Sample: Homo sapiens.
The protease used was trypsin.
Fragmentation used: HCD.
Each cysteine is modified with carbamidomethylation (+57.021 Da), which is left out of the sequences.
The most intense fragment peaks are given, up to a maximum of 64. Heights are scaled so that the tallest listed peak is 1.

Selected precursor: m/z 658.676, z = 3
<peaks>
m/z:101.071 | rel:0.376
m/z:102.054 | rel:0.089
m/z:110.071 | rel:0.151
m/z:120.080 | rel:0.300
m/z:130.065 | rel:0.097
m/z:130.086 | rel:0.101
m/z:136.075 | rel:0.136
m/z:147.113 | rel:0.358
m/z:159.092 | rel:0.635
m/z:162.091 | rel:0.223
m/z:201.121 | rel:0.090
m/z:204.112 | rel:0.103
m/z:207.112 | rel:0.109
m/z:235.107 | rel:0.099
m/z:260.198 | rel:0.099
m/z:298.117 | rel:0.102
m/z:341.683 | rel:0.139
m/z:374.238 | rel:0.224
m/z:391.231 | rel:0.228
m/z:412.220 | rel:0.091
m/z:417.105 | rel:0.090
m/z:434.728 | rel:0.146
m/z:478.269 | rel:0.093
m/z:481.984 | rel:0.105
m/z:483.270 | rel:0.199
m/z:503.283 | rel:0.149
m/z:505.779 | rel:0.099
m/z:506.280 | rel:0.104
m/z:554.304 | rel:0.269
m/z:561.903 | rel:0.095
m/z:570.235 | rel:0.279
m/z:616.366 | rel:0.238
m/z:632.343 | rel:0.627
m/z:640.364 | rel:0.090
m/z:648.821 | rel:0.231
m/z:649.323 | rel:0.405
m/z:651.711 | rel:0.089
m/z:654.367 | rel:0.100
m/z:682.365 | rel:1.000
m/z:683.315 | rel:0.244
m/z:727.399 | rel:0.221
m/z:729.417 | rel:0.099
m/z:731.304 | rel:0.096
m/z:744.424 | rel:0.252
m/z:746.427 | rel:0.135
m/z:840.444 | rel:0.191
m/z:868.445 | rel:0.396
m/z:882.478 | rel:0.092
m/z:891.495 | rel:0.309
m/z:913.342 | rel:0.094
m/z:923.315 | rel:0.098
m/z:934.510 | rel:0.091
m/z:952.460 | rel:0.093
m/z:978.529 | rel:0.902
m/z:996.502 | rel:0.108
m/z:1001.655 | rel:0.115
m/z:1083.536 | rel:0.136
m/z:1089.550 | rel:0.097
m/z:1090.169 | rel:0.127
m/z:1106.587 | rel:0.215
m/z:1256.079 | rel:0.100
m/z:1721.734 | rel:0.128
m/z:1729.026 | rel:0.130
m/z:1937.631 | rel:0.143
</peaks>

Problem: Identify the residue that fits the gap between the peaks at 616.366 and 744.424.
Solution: For a gap of 128.058, the match is glutamine (Q), with residue mass 128.059.

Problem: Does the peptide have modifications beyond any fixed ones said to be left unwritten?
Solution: Yes. On the peptide: acetylation on the N-terminus.

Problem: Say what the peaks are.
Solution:
| m/z | ion |
|---|---|
| 147.113 | y1 +K |
| 260.198 | y2 +L |
| 374.238 | y4 +GG |
| 503.283 | y5 +E |
| 616.366 | y6 +L |
| 744.424 | y7 +Q |
| 891.495 | y8 +F |
| 978.529 | y9 +S |
| 1106.587 | y10 +Q |
| 483.270 | b4 |
| 554.304 | b5 +A |
| 682.365 | b6 +Q |
| 341.683 | b6^2 |
| 868.445 | b7 +W |
| 434.728 | b7^2 |
| 996.502 | b8 +Q |
| 1083.536 | b9 +S |
| 130.086 | y1-17 |
| 727.399 | y7-17 |
| 1089.550 | y10-17 |
| 654.367 | a6 |
| 840.444 | a7 |
| 207.112 | internal SF-28 |
| 235.107 | internal SF |
| 101.071 | imm Q |
| 102.054 | imm E |
| 120.080 | imm F |
| 159.092 | imm W |

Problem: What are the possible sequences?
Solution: [Acetyl]-GNRIAQWQSFQLEGGLK (high, 99%)

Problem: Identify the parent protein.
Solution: Alpha-2-macroglobulin (A2M, P01023), residues 172 to 188.